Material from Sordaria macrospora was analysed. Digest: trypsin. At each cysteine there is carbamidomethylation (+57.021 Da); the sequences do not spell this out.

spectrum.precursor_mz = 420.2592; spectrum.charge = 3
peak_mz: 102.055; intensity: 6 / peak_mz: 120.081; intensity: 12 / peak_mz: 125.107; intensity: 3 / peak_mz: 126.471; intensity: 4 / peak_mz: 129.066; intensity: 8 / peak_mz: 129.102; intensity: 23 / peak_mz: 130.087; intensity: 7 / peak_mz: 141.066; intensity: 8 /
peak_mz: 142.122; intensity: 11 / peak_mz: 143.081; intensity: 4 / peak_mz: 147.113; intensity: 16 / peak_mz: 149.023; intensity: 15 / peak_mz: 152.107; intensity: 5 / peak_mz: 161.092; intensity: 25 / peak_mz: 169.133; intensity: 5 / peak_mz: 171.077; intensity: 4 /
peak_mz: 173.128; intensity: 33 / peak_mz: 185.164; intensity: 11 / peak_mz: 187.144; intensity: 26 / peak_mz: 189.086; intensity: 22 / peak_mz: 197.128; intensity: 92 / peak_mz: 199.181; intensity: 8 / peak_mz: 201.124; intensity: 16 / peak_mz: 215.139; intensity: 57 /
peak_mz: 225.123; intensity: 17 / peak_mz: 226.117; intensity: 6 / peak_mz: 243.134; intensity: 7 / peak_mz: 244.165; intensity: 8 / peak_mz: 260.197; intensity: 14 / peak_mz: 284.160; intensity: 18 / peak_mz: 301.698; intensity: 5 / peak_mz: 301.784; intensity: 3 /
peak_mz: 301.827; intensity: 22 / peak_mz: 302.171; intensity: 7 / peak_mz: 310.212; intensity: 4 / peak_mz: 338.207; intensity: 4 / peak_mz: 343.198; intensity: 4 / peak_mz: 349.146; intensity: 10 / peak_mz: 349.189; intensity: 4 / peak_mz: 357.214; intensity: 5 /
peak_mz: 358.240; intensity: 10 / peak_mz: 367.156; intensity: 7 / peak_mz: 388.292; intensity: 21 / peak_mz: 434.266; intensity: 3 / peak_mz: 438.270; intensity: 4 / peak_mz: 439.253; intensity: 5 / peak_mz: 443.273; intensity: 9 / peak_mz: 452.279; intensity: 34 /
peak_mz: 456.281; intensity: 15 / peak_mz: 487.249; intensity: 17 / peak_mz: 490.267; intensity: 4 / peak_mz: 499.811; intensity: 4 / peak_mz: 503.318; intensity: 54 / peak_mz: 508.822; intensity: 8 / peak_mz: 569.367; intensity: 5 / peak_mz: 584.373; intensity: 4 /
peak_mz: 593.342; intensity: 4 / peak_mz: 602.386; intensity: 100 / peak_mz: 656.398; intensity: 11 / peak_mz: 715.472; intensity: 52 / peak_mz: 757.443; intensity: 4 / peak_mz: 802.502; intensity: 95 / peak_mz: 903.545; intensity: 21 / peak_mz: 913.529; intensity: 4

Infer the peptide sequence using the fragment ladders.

A precursor at m/z 420.2592 with charge 3+ means a neutral mass of 1257.756 Da.

The y ladder begins at 19.018 (water plus a proton) and is read from the C-terminus:
y1 147.113: +128.095 = K
y2 260.197: +113.084 = L/I
y3 388.292: +128.095 = K
y4 503.318: +115.026 = D
y5 602.386: +99.068 = V
y6 715.472: +113.086 = L/I
y7 802.502: +87.030 = S
y8 903.545: +101.043 = T
Interval from the last y ion to the full peptide (MH+): 355.22 = a gap, not read here

Putting the steps together: (355.22 Da)TSLVDKLK. This is not a full sequence. Each L may be isoleucine.

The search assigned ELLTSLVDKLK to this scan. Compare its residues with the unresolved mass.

ELL accounts for the 355.22 gap (calc. 355.211).
Total: 1257.754 Da calculated, 1257.756 Da from the precursor.

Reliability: confident
Peak annotations:
  147.113 y1 +K
  260.197 y2 +L
  388.292 y3 +K
  503.318 y4 +D
  602.386 y5 +V
  301.698 y5++
  715.472 y6 +L
  358.240 y6++
  802.502 y7 +S
  903.545 y8 +T
  452.279 y8++
  508.822 y9++ +L
  243.134 b2 +EL
  129.102 y1-H2O
  130.087 y1-NH3
  584.373 y5-H2O
  443.273 y8-H2O++
  499.811 y9-H2O++
  225.123 b2-H2O
  338.207 b3-H2O
  439.253 b4-H2O
  102.055 a1
  215.139 a2
  161.092 internal TS-CO
  171.077 internal TS-H2O
  173.128 internal SL-CO
  189.086 internal TS
  201.124 internal SL
  284.160 internal LTS-H2O
  302.171 internal LTS
  343.198 internal VDK
  357.214 internal DKL
  456.281 internal LVDK